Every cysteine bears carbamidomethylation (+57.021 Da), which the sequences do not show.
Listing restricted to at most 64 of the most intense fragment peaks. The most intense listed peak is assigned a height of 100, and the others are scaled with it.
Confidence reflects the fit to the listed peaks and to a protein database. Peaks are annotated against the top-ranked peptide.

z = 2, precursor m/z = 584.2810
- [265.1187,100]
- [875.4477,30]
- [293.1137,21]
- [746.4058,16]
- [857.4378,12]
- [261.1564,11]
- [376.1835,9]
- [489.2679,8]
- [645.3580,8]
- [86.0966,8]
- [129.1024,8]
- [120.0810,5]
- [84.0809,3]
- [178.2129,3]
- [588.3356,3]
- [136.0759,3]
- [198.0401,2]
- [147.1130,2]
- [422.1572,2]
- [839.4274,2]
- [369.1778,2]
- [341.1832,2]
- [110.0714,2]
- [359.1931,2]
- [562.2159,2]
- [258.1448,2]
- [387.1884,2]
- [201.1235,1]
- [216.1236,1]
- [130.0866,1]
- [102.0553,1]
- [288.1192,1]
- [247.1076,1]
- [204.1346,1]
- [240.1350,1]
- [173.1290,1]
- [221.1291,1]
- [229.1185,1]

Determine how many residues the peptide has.
The peptide has 9 residues.

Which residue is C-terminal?
The residue is lysine (K).

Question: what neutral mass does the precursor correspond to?
1166.547 Da [(m/z − 1.00728) × 2].

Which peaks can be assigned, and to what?
147.1130 y1; 261.1564 y2; 746.4058 y6; 875.4477 y7; 293.1137 b2; 422.1572 b3; 129.1024 y1-H2O; 130.0866 y1-NH3; 857.4378 y7-H2O; 102.0553 a1; 265.1187 a2; 201.1235 int(IN(deam)-CO); 229.1185 int(IN(deam)); 84.0809 K-NH3 immonium; 86.0966 L/I immonium; 136.0759 Y immonium

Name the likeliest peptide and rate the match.
1. (ac)-SYEEIN(deam)KNK: 95%